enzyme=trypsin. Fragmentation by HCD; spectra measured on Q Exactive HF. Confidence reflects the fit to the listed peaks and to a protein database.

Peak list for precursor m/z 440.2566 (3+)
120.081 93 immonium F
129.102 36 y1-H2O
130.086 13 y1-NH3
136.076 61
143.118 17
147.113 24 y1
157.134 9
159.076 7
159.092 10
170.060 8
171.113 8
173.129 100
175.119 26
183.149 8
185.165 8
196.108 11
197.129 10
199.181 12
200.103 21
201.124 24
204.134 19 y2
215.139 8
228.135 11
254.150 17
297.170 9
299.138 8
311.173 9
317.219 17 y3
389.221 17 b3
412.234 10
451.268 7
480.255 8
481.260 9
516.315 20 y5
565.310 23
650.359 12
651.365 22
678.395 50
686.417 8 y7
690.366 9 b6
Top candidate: M[Oxidation]KIPFGIAQIGK
Confidence in the match: firm, 99%
PTMs: oxidation on M1
Chemical formula: C61H103N15O15S
Monoisotopic mass: 1317.7479 Da
Precursor error: +0.1 ppm
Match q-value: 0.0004
Precursor neutral mass: 1317.748 Da